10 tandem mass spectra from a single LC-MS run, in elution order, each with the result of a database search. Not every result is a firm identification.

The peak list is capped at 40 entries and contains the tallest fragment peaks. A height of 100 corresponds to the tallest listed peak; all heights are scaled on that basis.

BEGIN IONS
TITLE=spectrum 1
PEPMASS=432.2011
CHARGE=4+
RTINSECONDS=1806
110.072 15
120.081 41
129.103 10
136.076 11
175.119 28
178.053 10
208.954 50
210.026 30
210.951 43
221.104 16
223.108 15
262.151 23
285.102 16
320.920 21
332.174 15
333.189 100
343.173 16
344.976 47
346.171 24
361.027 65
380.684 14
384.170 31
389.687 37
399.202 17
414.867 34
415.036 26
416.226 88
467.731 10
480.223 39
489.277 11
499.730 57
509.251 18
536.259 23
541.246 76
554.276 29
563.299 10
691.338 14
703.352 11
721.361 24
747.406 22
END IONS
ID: M(+15.99)HVVAHSYGTFM(+15.99)ASR (0.99)
From protein: AB hydrolase-1 domain-containing protein (CHLRE_06g278119v5, A0A2K3DNW7)
Position in protein: 317-331
Annotation:
110.072	imm(H)
120.081	imm(F)
136.076	imm(Y)
175.119	y1
221.104	b2-CH4SO
262.151	y2
285.102	b2
333.189	y3
346.171	b6^2
380.684	b7-H2O^2
384.170	b3
389.687	b7^2
416.226	y4-CH4SO
480.223	y4
499.730	b9^2
541.246	b10-H2O^2
554.276	b5
691.338	b6
721.361	y7-CH4SO

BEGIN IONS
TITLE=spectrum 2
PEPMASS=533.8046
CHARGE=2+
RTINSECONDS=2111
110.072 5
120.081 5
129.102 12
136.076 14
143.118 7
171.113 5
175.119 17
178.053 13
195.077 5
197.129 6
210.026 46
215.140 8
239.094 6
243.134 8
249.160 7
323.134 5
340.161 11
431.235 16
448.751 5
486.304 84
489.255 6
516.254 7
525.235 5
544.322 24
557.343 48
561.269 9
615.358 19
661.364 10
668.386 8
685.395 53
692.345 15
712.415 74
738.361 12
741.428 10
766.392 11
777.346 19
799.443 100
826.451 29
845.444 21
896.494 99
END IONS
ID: AVPNQAPTLR (0.99)
From protein: Uncharacterized protein (CHLRE_16g680600v5, A0A2K3CV40)
Position in protein: 390-399
Annotation:
143.118	a2
171.113	b2
175.119	y1
197.129	int VP
215.140	int TL
340.161	int PNQ
448.751	y8^2
486.304	y4
557.343	y5
685.395	y6
799.443	y7
896.494	y8

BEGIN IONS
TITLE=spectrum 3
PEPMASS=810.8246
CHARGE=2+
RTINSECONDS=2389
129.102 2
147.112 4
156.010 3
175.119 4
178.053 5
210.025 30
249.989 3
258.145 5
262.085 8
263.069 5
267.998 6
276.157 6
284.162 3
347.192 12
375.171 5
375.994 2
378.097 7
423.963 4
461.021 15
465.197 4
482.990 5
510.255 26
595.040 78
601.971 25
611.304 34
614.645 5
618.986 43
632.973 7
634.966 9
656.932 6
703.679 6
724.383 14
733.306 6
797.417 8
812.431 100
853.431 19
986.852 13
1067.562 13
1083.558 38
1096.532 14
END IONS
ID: M(+15.99)DDM(+15.99)NEELTYAEK (0.99)
From protein: t-SNARE coiled-coil homology domain-containing protein (CHLRE_02g100250v5, A8I4X5)
Position in protein: 101-113
Annotation:
129.102	y1-H2O
147.112	y1
258.145	y2-H2O
263.069	b2
276.157	y2
347.192	y3
378.097	b3
465.197	int TYAE
510.255	y4
611.304	y5
724.383	y6
853.431	y7

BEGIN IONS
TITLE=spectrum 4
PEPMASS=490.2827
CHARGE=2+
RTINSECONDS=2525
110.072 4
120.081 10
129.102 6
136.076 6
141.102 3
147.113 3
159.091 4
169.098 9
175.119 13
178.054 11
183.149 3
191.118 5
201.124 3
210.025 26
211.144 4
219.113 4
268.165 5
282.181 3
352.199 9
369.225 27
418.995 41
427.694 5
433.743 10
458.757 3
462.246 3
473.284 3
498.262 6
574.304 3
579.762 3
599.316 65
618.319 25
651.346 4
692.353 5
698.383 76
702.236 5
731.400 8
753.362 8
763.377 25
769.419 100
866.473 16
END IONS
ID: LPAVTEPPR (0.99)
From protein: Uncharacterized protein (CHLRE_12g509750v5, A8IKI9)
Position in protein: 57-65
Annotation:
141.102	int PA-CO
169.098	int PA
175.119	y1
183.149	a2
201.124	int VT
211.144	b2
268.165	int PAV
282.181	b3
352.199	y3-NH3
369.225	y3
433.743	y8^2
498.262	y4
599.316	y5
698.383	y6
769.419	y7
866.473	y8

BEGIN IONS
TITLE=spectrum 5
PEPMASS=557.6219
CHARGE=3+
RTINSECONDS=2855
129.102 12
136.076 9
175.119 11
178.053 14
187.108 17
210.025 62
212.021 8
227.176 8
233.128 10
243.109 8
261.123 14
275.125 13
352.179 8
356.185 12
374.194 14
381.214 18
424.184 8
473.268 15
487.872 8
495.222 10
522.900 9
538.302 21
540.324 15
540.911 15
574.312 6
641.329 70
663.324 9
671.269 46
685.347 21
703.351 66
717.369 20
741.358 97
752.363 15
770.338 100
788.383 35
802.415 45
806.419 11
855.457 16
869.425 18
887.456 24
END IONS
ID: HHVVTEVVEPYYAK (0.99)
From protein: NADH:ubiquinone oxidoreductase B14 subunit (CHLRE_12g555250v5, Q6UKY9)
Position in protein: 95-108
Annotation:
129.102	y1-H2O
136.076	imm(Y)
275.125	b2
352.179	b6^2
356.185	b3-H2O
374.194	b3
381.214	y3
424.184	int PYY
473.268	b4
495.222	int PYYA
574.312	b5
641.329	y5
685.347	b6-H2O
703.351	b6
752.363	y6-H2O
802.415	b7

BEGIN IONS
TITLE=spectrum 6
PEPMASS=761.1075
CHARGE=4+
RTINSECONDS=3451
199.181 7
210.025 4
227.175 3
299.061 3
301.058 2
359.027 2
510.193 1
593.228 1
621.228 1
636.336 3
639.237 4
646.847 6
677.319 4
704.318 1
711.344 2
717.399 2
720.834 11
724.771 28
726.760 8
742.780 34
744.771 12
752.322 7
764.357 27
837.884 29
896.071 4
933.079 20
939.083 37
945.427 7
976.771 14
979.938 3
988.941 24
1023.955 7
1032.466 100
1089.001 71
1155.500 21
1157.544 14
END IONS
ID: LLEGEDAHLSSSQFSSGSQSSRDVTSSSR (0.90)
From protein: Keratin, type I cytoskeletal 14 (KRT14, P02533)
Position in protein: 418-446
Annotation:
199.181	a2
227.175	b2
636.336	y6
677.319	y13^2
720.834	y14^2
764.357	y15^2
837.884	y16^2
896.071	y26^3
939.083	y27^3
945.427	y18^2
976.771	y28^3
979.938	y19-H2O^2
988.941	y19^2
1023.955	y20-NH3^2
1032.466	y20^2
1089.001	y21^2
1157.544	y22^2

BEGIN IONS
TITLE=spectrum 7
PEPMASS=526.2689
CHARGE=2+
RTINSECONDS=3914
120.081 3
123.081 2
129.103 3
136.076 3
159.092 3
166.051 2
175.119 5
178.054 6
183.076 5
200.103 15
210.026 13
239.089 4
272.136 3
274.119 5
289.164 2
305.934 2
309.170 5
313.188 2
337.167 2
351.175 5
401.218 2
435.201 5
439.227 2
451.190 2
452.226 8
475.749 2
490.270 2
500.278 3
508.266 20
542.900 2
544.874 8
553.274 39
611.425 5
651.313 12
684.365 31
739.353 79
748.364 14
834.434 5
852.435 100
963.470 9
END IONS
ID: AQLWTYGGR (0.99)
From protein: Uncharacterized protein (CHLRE_07g325756v5, A0A2K3DJI2)
Position in protein: 338-346
Annotation:
136.076	imm(Y)
159.092	imm(W)
175.119	y1
183.076	b2-NH3
200.103	b2
272.136	y3-NH3
289.164	y3
313.188	b3
401.218	int LWT
435.201	y4-NH3
452.226	y4
553.274	y5
739.353	y6
834.434	y7-H2O
852.435	y7
963.470	y8-NH3

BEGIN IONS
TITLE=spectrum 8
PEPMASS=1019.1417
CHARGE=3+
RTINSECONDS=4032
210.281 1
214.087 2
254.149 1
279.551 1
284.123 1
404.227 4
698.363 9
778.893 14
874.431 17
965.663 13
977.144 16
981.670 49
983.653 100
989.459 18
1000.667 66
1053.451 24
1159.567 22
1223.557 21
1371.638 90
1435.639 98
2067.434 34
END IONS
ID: NALRNEKEEELFM(+15.99)PDAVDM(+15.99)NTTATQR (0.60)
Annotation:
284.123	int PDA
404.227	y3
698.363	b6
874.431	y8-CH4SO
989.459	y9-CH4SO
1053.451	y9
1159.567	y11-CH4SO
1223.557	y11
1371.638	y13-CH4SO
1435.639	y13

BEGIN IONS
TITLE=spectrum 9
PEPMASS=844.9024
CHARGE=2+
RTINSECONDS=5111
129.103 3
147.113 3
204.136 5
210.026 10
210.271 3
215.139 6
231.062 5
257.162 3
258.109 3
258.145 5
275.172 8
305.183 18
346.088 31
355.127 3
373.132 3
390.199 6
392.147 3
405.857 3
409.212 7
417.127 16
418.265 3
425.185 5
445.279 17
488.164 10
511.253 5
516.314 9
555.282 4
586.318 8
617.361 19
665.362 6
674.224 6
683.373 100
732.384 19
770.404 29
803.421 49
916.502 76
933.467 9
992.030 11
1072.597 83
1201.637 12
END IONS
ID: DDDAAEGVLADTAGIQK (0.99)
From protein: Uncharacterized protein (CHLRE_16g691327v5, A0A2K3CWA7)
Position in protein: 62-78
Annotation:
129.103	y1-H2O
147.113	y1
231.062	b2
257.162	y2-H2O
258.109	int DAA
258.145	y2-NH3
275.172	y2
346.088	b3
373.132	int DDAA
417.127	b4
445.279	y4
488.164	b5
516.314	y5
617.361	y6
674.224	b7
732.384	y7
803.421	y8
916.502	y9
1072.597	y11
1201.637	y12

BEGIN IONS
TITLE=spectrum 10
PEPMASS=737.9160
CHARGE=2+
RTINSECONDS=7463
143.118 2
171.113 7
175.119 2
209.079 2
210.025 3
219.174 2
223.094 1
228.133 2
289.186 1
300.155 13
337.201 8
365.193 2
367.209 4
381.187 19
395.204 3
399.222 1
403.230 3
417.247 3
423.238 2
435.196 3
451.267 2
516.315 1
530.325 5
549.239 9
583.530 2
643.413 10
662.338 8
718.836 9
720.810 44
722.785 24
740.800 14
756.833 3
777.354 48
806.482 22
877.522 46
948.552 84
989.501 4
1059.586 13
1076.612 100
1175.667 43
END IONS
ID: VAEVQAAYLLLER (0.99)
From protein: 1-alkyl-2-acetylglycerophosphocholine esterase (CHLRE_12g505400v5, A0A2K3D2Z9)
Position in protein: 223-235
Annotation:
143.118	a2
171.113	b2
175.119	y1
228.133	int VQ
300.155	b3
399.222	b4
417.247	y3
530.325	y4
643.413	y5
806.482	y6
877.522	y7
948.552	y8
1059.586	y9-NH3
1076.612	y9
1175.667	y10

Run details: The sample is from Chlamydomonas reinhardtii. Conditions of this sample: material: isolated lipid droplets; treatment: nitrogen starvation; genotype: abhd1-2 knockout. Digestion enzyme: trypsin. Source instrument: Q Exactive HF.